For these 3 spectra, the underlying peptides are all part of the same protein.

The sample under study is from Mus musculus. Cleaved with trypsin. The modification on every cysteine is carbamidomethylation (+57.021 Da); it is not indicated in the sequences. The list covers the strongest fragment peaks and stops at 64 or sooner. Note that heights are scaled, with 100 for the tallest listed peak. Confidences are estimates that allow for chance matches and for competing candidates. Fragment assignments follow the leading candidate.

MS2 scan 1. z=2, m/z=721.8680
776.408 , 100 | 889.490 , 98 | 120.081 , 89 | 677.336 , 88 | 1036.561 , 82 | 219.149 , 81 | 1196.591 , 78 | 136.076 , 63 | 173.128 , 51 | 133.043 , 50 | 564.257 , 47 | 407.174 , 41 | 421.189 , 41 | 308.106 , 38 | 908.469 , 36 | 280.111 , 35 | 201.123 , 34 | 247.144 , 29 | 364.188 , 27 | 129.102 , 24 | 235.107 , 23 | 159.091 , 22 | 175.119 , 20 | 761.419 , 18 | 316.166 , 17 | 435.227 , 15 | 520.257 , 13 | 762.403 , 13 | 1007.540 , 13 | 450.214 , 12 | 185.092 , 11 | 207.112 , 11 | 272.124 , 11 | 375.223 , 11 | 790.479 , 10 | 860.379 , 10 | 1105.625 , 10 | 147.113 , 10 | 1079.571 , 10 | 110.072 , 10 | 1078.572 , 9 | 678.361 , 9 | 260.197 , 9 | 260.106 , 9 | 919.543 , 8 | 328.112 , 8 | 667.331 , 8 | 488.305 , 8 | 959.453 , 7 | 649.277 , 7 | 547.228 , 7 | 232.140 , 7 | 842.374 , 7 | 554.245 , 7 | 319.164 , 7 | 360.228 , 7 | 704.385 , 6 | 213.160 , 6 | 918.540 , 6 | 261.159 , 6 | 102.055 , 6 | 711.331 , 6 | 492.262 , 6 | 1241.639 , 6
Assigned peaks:
y7: 776.41
y8: 889.49
imm(F): 120.08
y6: 677.34
y9: 1036.56
a2: 219.15
y10: 1196.59
imm(C(cam)): 133.04
y5: 564.26
b3: 407.17
int(CFL): 421.19
int(CF): 308.11
int(CF-CO): 280.11
b2: 247.14
y1: 175.12
int(VCFL): 520.26
y4: 450.21
int(VC): 260.11
b5: 667.33
y5-NH3: 547.23
y2: 232.14
b4: 554.25
int(FLV): 360.23
int(LV): 213.16
int(FL): 261.16
Potential peptides: {"FVCFLVINSMGR": "high, 99%"}
Probably co-isolated: SIYAVFGSEIDLK/2 at m/z 721.38, with y1 147.11, b2 201.12, y2 260.20, b3 364.19, y3 375.22, b4 435.23, y4 488.31, y6 704.39, y8 908.47, y9 1007.54, y10 1078.57, y11 1241.64

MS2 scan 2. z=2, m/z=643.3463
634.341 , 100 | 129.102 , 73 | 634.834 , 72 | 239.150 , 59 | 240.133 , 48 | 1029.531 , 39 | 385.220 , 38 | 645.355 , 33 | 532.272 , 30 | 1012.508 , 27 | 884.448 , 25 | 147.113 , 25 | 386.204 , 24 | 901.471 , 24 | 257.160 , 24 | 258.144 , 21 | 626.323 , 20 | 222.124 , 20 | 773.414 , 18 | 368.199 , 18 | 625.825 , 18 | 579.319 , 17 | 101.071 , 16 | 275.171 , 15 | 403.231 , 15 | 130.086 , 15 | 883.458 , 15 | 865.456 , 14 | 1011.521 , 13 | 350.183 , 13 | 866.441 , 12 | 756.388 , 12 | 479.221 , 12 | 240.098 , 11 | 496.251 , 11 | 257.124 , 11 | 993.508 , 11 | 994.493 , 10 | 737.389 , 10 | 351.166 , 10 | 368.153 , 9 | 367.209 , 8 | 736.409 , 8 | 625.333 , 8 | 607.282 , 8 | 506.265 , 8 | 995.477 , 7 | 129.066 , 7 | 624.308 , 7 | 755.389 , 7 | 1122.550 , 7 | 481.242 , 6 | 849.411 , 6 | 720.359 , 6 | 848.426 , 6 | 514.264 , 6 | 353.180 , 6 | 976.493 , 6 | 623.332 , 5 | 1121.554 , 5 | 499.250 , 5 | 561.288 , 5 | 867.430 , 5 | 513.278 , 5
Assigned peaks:
p-H2O^2: 634.34
y1-H2O: 129.10
p-NH3^2: 634.83
b2-H2O: 239.15
b2-NH3: 240.13
y8: 1029.53
b3: 385.22
y5: 645.36
y4: 532.27
y8-NH3: 1012.51
y7-NH3: 884.45
y1: 147.11
y3-NH3: 386.20
y7: 901.47
b2: 257.16
y2-NH3: 258.14
y6: 773.41
y9^2: 579.32
a1: 101.07
y2: 275.17
y3: 403.23
y1-NH3: 130.09
b7: 883.46
b7-H2O: 865.46
b8: 1011.52
b7-NH3: 866.44
y6-NH3: 756.39
b4-NH3: 496.25
int(QQ): 257.12
b8-H2O: 993.51
b8-NH3: 994.49
b6-NH3: 737.39
b3-H2O: 367.21
b6-H2O: 736.41
b8^2: 506.27
b5-NH3: 624.31
b9-NH3: 1122.55
y4-H2O: 514.26
b5-H2O: 623.33
int(QQLE): 499.25
b9-H2O^2: 561.29
b4: 513.28
Potential peptides: {"QKQQQLEQQK": "high, 99%"}

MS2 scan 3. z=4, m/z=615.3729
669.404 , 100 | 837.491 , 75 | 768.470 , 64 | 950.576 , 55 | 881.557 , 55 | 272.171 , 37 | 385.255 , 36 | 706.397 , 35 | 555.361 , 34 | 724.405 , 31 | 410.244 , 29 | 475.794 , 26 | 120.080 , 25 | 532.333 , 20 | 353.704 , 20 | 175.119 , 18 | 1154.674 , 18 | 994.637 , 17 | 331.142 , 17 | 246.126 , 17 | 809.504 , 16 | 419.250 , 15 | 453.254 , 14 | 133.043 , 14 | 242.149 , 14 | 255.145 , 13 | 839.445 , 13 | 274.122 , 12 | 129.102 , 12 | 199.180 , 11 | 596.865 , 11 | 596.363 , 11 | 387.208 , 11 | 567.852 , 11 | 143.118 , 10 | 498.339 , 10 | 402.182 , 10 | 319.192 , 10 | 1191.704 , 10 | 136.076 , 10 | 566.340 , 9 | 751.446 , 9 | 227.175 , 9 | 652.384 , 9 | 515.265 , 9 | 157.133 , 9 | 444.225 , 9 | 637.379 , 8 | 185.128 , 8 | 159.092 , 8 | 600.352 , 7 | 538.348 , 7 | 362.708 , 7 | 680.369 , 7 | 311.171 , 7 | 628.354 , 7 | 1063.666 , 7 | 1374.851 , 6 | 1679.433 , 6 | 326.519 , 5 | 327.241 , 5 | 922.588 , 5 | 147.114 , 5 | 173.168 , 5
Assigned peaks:
y6: 669.40
b8: 837.49
y7: 768.47
b9: 950.58
y8: 881.56
y2: 272.17
y3: 385.26
b7-H2O: 706.40
y5: 555.36
b7: 724.41
b8-H2O^2: 410.24
b9^2: 475.79
b10^2: 532.33
b7-H2O^2: 353.70
y1: 175.12
y10: 1154.67
y9: 994.64
int(GIC): 331.14
int(IC-CO): 246.13
b8^2: 419.25
b4: 453.25
imm(C(cam)): 133.04
int(QL): 242.15
y2-NH3: 255.15
int(IC): 274.12
int(LL-CO): 199.18
b12^2+i: 596.87
b12^2: 596.36
int(ICI): 387.21
b11^2: 567.85
y4: 498.34
int(AGIC): 402.18
b6^2: 319.19
b5: 566.34
y7-NH3: 751.45
int(LL): 227.18
int(LA-CO): 157.13
int(GICI): 444.23
b6: 637.38
int(LA): 185.13
a5: 538.35
b7^2: 362.71
b10: 1063.67
a9: 922.59
Potential peptides: {"RPAQLASLLLAGICILVNGIIPR": "high, 99%"}

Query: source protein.
Solute carrier family 22 member 6 (Slc22a6, Q8VC69).

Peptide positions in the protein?
FVCFLVINSMGR (377-388), RPAQLASLLLAGICILVNGIIPR (389-411), QKQQQLEQQK (521-530).

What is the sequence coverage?
Sequence coverage: 45/545 residues, 8%.